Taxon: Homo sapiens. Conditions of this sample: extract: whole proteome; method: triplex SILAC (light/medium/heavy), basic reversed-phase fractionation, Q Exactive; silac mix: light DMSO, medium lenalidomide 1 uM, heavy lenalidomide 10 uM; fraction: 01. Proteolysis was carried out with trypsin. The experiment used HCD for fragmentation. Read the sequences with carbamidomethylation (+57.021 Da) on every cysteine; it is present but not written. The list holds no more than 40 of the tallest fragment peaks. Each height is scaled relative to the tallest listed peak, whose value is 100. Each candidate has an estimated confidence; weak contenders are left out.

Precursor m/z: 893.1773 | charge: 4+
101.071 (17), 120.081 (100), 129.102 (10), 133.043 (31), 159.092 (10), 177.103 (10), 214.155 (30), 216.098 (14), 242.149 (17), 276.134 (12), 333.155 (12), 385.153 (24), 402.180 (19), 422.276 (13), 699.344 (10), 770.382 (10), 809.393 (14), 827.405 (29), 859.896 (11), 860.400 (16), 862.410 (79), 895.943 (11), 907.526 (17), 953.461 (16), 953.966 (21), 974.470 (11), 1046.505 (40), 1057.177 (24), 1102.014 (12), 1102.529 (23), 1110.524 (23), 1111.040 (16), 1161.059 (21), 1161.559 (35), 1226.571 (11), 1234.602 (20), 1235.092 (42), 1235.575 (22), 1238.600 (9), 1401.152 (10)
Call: QICPSLAGFQFTQWDSETHNESVSALVDKFK
ID confidence: high, 90%
Elemental formula: C159H237N41O51S
Bond coverage: 14 of 30
Protein's organism: Homo sapiens
Observed mass: 3568.680 Da
Order not fixed by the main ion series: Q1-I2, P4-L6, S16-V23, S24-D28, K29-K31
Interpreted peaks:
101.071 17 a1
120.081 100 imm F
129.102 10 y1-H2O
133.043 31 imm C(cam)
159.092 10 imm W
177.103 10 unknown
214.155 30 a2
216.098 14 unknown
242.149 17 b2
276.134 12 int(FQ)
333.155 12 int(GFQ)
385.153 24 b3-NH3
402.180 19 b3
422.276 13 y3
699.344 10 b6
770.382 10 b7
809.393 14 b8-H2O
827.405 29 b8
859.896 11 unknown
860.400 16 unknown
862.410 79 unknown
895.943 11 y16++
907.526 17 y8
953.461 16 y17++
953.966 21 y17++ 13C
974.470 11 b9
1046.505 40 y18++
1057.177 24 unknown
1102.014 12 y19-NH3++
1102.529 23 b10
1110.524 23 y19++
1111.040 16 unknown
1161.059 21 y20++
1161.559 35 y20++ 13C
1226.571 11 unknown
1234.602 20 y21++
1235.092 42 unknown
1235.575 22 unknown
1238.600 9 unknown
1401.152 10 unknown